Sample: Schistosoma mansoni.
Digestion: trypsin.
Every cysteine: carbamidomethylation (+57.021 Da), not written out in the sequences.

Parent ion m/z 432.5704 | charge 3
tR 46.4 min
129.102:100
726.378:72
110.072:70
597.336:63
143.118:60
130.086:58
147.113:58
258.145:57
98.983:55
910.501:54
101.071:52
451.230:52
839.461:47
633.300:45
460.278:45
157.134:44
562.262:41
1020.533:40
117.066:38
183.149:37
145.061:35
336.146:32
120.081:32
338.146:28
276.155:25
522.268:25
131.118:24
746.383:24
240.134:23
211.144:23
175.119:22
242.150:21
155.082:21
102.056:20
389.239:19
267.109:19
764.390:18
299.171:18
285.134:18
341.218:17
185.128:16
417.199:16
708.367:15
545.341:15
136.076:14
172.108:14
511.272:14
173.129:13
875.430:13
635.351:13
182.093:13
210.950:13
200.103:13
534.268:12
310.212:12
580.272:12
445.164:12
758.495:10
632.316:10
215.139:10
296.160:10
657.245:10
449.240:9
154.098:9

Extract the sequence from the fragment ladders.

Precursor m/z 432.5704, charge 3+, neutral mass 1294.689 Da.

y ladder (C-terminus first), start = water + proton (19.018):
y1 147.113: +128.095 = K
y2 276.155: +129.042 = E
y3 389.239: +113.084 = L/I
y4 460.278: +71.039 = A
y5 597.336: +137.058 = H
y6 726.378: +129.042 = E
y7 839.461: +113.083 = L/I
y8 910.501: +71.040 = A
The last y ion falls 385.20 short of MH+, which corresponds to a stretch that the mass alone does not identify

b series, reading in from the N-terminus, initial value a proton (1.007):
b2 145.061: +144.054 = a gap (could be G + S, in either order)
b3 258.145: +113.084 = L/I

Joining the ladders at b 258.145 and y 910.501: 128.06 = Q

These singly charged ions give only part of the sequence: <144.054>LQALEHALEK. Leu and Ile weigh the same, so both are written L.

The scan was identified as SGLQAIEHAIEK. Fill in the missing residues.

144.054 Da is SG, whose residues add up to 144.053.
Its calculated mass is 1294.688 Da, and the precursor gives 1294.689.

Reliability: confident
Fragment assignments: 101.071: Imm-Q; 102.056: Imm-E; 110.072: Imm-H; 117.066: a2; 129.102: y1-H2O; 130.086: y1-NH3; 145.061: b2; 147.113: y1; 157.134: int. AI-CO; 172.108: int. QA-CO; 185.128: int. AI; 200.103: int. QA; 240.134: b3-H2O; 242.150: int. LQ; 258.145: b3; 267.109: int. EH; 276.155: y2; 299.171: y5++; 338.146: int. EHA; 389.239: y3; 451.230: int. AIEH; 460.278: y4; 511.272: y9-NH3++; 597.336: y5; 708.367: y6-H2O; 726.378: y6; 839.461: y7; 910.501: y8